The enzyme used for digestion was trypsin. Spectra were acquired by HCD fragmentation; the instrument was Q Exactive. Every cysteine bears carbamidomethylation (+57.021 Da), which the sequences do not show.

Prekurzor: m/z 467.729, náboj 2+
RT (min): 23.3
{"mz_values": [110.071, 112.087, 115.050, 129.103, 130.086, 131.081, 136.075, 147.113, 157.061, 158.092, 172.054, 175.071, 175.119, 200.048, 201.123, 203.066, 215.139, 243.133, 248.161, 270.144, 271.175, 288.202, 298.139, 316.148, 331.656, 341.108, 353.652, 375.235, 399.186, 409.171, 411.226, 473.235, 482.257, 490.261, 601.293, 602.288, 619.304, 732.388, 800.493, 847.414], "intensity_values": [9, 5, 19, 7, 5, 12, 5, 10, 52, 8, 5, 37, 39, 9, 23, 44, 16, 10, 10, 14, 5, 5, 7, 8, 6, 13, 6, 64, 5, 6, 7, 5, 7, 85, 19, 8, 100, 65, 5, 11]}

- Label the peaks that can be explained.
  y1 at 175.12 | y2 at 288.20 | y3 at 375.24 | y4 at 490.26 | y5 at 619.30 | y6 at 732.39 | y7 at 847.41 | b2 at 203.07 | b3 at 316.15 | y1-NH3 at 158.09 | y2-NH3 at 271.18 | y4-NH3 at 473.24 | y5-H2O at 601.29 | b3-H2O at 298.14 | a2 at 175.07 | internal SL at 201.12 | internal LE-CO at 215.14 | internal LE at 243.13 | Imm-R-NH3 at 112.09

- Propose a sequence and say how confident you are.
  SDLEDSLR - secure, 99%

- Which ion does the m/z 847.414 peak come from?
  What appears at m/z 847.414 is y7, namely the last 7 residues (DLEDSLR), charge 1+.

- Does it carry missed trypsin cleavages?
  Zero.